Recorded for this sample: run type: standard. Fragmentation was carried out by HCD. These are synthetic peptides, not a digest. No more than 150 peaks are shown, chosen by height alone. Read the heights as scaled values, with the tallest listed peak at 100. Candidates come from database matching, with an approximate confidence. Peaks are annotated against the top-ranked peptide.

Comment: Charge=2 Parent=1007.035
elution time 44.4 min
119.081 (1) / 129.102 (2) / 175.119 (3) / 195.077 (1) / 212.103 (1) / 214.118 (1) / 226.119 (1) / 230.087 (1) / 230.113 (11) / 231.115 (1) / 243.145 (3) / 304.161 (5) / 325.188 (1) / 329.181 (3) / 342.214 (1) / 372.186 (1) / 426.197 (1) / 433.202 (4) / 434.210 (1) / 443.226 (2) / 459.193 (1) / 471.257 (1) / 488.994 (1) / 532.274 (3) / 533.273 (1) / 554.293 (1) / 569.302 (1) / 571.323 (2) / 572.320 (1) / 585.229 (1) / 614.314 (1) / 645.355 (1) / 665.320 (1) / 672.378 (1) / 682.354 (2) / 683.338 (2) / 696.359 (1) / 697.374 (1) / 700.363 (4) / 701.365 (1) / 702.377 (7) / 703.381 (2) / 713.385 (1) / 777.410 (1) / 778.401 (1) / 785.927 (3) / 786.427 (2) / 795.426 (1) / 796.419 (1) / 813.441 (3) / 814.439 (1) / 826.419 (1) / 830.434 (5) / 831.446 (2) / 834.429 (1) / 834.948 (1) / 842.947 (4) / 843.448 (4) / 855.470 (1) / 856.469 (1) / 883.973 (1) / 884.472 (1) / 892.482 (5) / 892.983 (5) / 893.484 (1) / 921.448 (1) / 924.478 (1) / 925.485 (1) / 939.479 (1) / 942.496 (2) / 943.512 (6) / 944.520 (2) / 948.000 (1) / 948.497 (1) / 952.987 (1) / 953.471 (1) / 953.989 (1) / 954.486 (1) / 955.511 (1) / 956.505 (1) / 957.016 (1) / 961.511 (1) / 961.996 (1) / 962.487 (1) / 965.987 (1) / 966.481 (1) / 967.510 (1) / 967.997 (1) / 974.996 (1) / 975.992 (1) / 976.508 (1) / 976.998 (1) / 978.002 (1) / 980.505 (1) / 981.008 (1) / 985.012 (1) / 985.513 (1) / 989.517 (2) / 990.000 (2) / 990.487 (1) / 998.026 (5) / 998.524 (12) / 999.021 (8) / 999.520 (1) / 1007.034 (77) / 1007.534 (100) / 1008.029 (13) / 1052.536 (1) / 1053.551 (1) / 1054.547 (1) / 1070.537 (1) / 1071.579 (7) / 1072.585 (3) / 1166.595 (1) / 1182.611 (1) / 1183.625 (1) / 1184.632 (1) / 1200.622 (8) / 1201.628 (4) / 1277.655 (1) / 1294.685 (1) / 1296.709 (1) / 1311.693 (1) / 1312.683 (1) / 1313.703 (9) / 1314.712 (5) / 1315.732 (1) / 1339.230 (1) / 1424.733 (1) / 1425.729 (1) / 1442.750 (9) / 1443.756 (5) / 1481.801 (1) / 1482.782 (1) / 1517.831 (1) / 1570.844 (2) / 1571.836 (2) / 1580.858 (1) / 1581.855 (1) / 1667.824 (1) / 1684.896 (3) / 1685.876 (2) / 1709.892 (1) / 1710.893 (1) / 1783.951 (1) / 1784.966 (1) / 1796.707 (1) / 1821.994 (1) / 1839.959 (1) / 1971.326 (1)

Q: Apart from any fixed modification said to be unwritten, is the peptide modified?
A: Modifications to report: none.

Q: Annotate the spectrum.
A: y1 at 175.119; b2-H2O at 212.103; internal VN at 214.118; b2 at 230.113; b2 M+1 at 231.115; internal NK at 243.145; y2 at 304.161; b3 at 329.181; internal VNK at 342.214; internal NKE at 372.186; b4-NH3 at 426.197; y3 at 433.202; y3 M+1 at 434.210; b4 at 443.226; internal VNKE at 471.257; y4 at 532.274; y4 M+1 at 533.273; b5-NH3 at 554.293; b5 at 571.323; y5 at 645.355; b6-H2O at 682.354; b6-NH3 at 683.338; b6 at 700.363; b6 M+1 at 701.365; y6 at 702.377; y6 M+1 at 703.381; y13-NH3++ at 777.410; y13++ at 785.927; y13++ M+1 at 786.427; b7-H2O at 795.426; b7-NH3 at 796.419; b7 at 813.441; b7 M+1 at 814.439; y7 at 830.434; y14-NH3++ at 834.429; y14++ at 842.947; y14++ M+1 at 843.448; y15-NH3++ at 883.973; y15-NH3++ M+1 at 884.472; y15++ at 892.482; y15++ M+1 at 892.983; y15++ M+2 at 893.484; b8-H2O at 924.478; b8 at 942.496; y8 at 943.512; y8 M+1 at 944.520; y16-NH3++ at 948.000; y16-NH3++ M+1 at 948.497; y16++ at 956.505; precursor-H2O++ at 998.026; precursor-NH3++ at 998.524; precursor-NH3++ M+1 at 999.021; precursor-NH3++ M+2 at 999.520; precursor++ at 1007.034; precursor++ M+1 at 1007.534; precursor++ M+2 at 1008.029; b9-H2O at 1052.536; y9-NH3 at 1054.547; b9 at 1070.537; y9 at 1071.579; y9 M+1 at 1072.585; b10-NH3 at 1166.595; y10-H2O at 1182.611; b10 at 1183.625; b10 M+1 at 1184.632; y10 at 1200.622; y10 M+1 at 1201.628; b11 at 1311.693; y11 at 1313.703; y11 M+1 at 1314.712; y12-H2O at 1424.733; y12-H2O M+1 at 1425.729; y12 at 1442.750; y12 M+1 at 1443.756; b13 at 1481.801; y13 at 1570.844; y13 M+1 at 1571.836; b14 at 1580.858; b14 M+1 at 1581.855; y14 at 1684.896; b15 at 1709.892; b15 M+1 at 1710.893; y15 at 1783.951; y15 M+1 at 1784.966

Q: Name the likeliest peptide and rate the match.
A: TQVNKELEQLQGLVEER [confident]